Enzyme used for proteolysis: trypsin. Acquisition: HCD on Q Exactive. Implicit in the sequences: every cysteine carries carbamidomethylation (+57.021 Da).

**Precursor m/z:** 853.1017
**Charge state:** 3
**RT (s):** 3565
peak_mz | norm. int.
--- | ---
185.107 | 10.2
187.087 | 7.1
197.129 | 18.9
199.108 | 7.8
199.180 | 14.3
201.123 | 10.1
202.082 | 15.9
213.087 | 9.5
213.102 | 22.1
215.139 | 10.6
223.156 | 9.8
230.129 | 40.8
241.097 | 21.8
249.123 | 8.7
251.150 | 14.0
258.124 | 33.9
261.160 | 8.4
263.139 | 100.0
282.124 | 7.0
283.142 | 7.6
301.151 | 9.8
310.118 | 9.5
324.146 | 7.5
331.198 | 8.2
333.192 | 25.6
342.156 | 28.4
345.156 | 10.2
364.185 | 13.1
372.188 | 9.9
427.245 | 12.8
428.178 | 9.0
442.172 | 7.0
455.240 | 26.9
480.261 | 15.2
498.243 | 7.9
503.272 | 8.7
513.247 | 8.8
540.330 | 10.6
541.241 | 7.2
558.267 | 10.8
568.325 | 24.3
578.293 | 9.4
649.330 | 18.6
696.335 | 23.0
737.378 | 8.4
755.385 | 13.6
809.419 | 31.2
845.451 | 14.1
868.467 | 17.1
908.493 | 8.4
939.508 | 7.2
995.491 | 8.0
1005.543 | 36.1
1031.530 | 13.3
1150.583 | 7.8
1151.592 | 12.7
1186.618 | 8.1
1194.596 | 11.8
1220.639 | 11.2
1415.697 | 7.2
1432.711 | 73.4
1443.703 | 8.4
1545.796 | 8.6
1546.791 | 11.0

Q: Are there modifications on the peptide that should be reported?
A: Nope.

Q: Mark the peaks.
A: 230.129 [a2+] | 258.124 [b2+] | 283.142 [internal SNV-H2O] | 301.151 [internal SNV] | 333.192 [y2+] | 342.156 [internal GFH] | 345.156 [b3+] | 372.188 [internal ASNV] | 428.178 [internal PDTN] | 442.172 [b4-NH3+] | 455.240 [internal IGFH] | 480.261 [y3+] | 498.243 [b9-NH3++] | 503.272 [y8++] | 541.241 [b5-NH3+] | 558.267 [b5+] | 696.335 [y5+] | 809.419 [y6+] | 908.493 [y7+] | 1005.543 [y8+] | 1150.583 [y20++] | 1220.639 [y10+] | 1415.697 [y12-NH3+] | 1432.711 [y12+] | 1545.796 [y13+] | 1546.791 [y13+ iso1]

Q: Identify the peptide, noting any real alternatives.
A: WASNVIGFHLPDTNPVLSEFWK
Match confidence: 0.99

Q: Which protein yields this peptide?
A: Thiopurine S-methyltransferase (tpm, B6ENK8), residues 10 to 31.